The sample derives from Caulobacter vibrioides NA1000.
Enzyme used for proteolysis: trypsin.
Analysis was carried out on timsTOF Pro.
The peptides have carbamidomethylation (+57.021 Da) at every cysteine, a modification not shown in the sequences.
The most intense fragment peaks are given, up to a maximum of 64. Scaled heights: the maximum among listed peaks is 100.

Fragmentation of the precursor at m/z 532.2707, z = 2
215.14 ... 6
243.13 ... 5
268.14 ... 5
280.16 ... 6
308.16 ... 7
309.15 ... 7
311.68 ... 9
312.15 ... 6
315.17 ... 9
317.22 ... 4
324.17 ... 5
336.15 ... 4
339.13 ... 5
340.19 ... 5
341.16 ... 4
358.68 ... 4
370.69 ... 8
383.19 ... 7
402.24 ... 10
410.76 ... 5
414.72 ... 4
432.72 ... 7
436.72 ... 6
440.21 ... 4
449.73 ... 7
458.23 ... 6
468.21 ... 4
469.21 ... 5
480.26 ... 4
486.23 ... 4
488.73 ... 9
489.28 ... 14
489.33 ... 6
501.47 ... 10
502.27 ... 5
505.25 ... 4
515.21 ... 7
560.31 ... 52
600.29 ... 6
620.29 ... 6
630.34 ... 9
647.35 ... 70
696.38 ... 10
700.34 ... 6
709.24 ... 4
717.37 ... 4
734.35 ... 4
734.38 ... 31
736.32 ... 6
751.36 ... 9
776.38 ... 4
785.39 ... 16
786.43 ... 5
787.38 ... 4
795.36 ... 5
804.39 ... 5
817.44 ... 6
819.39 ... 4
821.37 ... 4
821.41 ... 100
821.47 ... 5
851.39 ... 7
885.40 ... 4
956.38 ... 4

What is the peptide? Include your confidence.
ELSSSASNIR, 0.99

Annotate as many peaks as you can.
215.14 = a2, 243.13 = b2, 312.15 = b3-H2O, 315.17 = y6-H2O++, 324.17 = y6++, 402.24 = y3, 489.28 = y4, 560.31 = y5, 647.35 = y6, 734.38 = y7, 804.39 = y8-NH3, 821.41 = y8

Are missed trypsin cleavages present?
No missed cleavages.

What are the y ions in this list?
y3, y4, y5, y6, y7 and y8.